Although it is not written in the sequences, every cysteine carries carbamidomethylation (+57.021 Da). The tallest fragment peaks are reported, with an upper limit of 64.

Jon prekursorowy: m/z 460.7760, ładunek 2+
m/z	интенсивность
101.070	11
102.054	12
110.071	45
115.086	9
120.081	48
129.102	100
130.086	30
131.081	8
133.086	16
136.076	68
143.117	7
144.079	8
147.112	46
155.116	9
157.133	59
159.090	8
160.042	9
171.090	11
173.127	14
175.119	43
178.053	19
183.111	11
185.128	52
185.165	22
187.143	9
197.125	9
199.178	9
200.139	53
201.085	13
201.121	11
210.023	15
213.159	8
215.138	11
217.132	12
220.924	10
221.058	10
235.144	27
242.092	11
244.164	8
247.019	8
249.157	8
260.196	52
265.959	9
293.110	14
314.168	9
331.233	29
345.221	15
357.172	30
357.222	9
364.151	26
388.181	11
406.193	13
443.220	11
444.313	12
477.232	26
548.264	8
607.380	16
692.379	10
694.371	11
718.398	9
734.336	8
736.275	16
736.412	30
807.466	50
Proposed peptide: IAEYLAKL
Estimated confidence: 0.70
Runners-up: LAEIFSLK 0.30
More than one peptide fits the precursor and some of the fragments.
Neutral mass: 919.537 Da
What each peak is for the leading candidate: 260.196 (y2), 331.233 (y3), 444.313 (y4), 607.380 (y5), 736.412 (y6), 807.466 (y7), 185.128 (b2), 314.168 (b3), 477.232 (b4), 157.133 (a2), 364.151 (int AEY), 406.193 (int EYL), 102.054 (E immonium), 136.076 (Y immonium)

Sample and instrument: Proteolysis: trypsin. The peak lists were processed by MaxQuant, which moves fragments of known charge to their 1+ m/z.